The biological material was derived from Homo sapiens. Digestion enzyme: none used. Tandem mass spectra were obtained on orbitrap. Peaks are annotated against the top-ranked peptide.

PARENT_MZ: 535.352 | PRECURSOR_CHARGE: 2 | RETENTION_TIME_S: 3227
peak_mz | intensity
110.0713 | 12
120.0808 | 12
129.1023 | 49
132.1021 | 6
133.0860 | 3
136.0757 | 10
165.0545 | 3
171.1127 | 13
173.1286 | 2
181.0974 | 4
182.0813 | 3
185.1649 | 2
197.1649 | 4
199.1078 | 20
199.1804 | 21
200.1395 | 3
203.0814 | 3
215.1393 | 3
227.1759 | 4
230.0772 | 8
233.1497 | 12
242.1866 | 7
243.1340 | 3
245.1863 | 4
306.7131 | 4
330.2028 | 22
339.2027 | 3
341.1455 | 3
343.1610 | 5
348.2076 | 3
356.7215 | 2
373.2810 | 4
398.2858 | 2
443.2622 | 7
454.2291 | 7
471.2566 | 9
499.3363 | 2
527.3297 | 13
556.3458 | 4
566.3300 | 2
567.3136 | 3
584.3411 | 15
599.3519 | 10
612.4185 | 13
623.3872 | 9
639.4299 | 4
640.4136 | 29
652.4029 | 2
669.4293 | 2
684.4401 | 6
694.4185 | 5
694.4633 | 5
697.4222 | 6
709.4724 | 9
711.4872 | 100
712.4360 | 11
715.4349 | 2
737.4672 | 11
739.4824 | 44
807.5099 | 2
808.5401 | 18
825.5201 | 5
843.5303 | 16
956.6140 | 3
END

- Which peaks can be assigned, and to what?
  y1 +L (132.1021), y2 +L (245.1863), y3 +K (373.2810), y6 +DNI (715.4349), y7 +K (843.5303), y8 +L (956.6140), b2 +IL (227.1759), b5 +KDN (584.3411), b6 +I (697.4222), b7 +K (825.5201), b5-18 (566.3300), b5-17 (567.3136), b7-18 (807.5099), a2 (199.1804), a5 (556.3458), a6 (669.4293)

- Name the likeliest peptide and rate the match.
  ILKDNIKLL - near certain, 99%

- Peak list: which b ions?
  b2, b5, b6 and b7.

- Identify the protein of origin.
  Utrophin (UTRN, P46939), residues 1184 to 1192.